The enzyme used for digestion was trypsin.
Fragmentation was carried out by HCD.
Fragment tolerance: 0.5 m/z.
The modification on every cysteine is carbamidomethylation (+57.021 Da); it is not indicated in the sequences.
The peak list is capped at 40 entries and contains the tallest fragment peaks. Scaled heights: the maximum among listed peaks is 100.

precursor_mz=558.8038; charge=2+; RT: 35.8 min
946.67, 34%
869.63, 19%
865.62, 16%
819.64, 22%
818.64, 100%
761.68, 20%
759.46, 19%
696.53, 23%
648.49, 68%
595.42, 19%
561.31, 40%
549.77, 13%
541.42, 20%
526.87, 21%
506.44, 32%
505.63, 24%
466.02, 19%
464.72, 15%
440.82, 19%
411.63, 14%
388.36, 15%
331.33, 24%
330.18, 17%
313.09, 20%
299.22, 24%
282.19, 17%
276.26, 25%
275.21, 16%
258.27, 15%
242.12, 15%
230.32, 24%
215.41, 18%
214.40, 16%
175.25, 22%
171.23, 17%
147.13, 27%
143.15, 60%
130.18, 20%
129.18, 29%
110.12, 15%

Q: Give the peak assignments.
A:
143.15,a(2)
171.23,b(2)
175.25,y(1)
258.27,y(2)-18
276.26,y(2)
282.19,b(3)-17
299.22,b(3)
549.77,parent-18^2
561.31,y(5)
595.42,b(7)-18
648.49,y(6)
761.68,y(7)
818.64,y(8)
819.64,y(8) M+1
946.67,y(9)

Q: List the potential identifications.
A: AVQGISGEVTR
Certainty: 99%